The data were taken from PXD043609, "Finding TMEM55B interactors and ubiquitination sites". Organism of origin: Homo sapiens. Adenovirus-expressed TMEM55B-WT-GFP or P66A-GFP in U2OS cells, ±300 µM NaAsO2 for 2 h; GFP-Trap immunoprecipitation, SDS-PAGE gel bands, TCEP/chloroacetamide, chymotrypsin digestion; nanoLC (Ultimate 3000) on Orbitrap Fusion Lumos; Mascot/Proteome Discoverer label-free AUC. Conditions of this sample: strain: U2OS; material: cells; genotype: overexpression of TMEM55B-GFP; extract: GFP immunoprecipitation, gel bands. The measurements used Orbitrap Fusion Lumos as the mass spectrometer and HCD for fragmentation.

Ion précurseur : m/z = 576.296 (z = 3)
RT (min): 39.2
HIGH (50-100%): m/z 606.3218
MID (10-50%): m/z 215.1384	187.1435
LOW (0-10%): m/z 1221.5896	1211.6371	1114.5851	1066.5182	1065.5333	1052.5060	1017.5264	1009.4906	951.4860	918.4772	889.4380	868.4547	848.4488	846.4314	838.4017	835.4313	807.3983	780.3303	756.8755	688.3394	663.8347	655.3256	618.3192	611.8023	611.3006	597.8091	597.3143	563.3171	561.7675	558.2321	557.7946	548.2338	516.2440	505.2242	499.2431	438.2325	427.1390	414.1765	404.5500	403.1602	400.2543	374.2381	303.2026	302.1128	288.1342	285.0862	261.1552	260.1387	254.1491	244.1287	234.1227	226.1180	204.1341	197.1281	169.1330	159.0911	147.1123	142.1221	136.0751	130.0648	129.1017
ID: ITWDPPKDNGGATINK
Confidence: 99%
Mods: none
Calculated monoisotopic mass: 1725.8686 Da
Explained intensity: 72%
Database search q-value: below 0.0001
Protein match: Fibronectin type-III domain-containing protein 3A (FNDC3A, Q9Y2H6)
Species: Homo sapiens
Residues whose order the peaks leave open: D8-T13
Fragment assignments:
  129.10 y1-H2O
  147.11 y1
  159.09 imm(W)
  187.14 a2
  197.13 b2-H2O
  215.14 b2
  244.13 y2-NH3
  260.14 internal-TW-CO
  261.16 y2
  288.13 internal-TW
  302.11 internal-WD
  374.24 y3
  403.16 internal-TWD
  438.23 internal-DPPK
  516.24 b4
  557.79 y11++
  597.31 y12-H2O++
  597.81 y12-NH3++
  606.32 y12++
  655.33 y13-NH3++
  663.83 y13++
  756.88 y14++
  807.40 y15++
  889.44 y9
  1017.53 y10
  1114.59 y11
  1211.64 y12